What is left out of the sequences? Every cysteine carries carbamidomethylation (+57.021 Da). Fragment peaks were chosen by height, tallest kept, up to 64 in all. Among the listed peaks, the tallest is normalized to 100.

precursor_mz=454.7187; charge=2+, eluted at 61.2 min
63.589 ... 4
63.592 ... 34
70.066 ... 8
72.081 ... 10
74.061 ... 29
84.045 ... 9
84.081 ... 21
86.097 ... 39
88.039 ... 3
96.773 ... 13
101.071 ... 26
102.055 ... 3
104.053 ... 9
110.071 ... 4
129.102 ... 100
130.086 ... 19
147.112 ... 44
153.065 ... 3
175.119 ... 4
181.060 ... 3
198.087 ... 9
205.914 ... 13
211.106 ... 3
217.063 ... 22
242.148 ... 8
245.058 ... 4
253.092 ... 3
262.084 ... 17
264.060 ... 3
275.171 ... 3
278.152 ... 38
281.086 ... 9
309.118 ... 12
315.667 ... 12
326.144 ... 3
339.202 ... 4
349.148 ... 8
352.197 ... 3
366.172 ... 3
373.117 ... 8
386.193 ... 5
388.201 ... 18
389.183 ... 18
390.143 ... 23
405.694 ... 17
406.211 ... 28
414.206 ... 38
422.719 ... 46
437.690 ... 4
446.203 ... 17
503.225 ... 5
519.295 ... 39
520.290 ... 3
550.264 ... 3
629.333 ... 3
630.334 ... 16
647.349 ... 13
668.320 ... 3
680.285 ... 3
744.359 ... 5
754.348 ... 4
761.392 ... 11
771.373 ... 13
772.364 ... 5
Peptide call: M(ox)NQIQMK - 99%
Modified residues: oxidation on M1
Monoisotopic mass: 907.4256 Da
Intensity explained: 64%
Bonds covered: 6 of 6
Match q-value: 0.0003
Order not fixed by the main ion series: none
Fragment annotation: 129.10 = y1-H2O, 422.72 = precursor-CH4SO(2+), 147.11 = y1, 86.10 = imm. L/I, 519.30 = y4, 278.15 = y2, 406.21 = y3, 101.07 = imm. Q, 390.14 = b3, 84.08 = imm. K-NH3, 130.09 = y1-NH3, 388.20 = y3-H2O, 389.18 = y3-NH3, 446.20 = precursor-NH3(2+), 262.08 = b2, 647.35 = y5, 315.67 = y5-NH3(2+), 761.39 = y6, 198.09 = b2-CH4SO, 104.05 = imm. M, 84.05 = imm. Q-NH3, 373.12 = b3-NH3, 503.23 = b4, 744.36 = y6-NH3, 245.06 = b2-NH3, 326.14 = b3-CH4SO

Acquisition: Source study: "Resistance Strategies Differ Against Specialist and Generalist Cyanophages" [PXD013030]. Recorded for this sample: organism: Synechococcus; treatment: cyanophage infection. Cleaved with trypsin. Instrument: Q Exactive (fragmentation by HCD).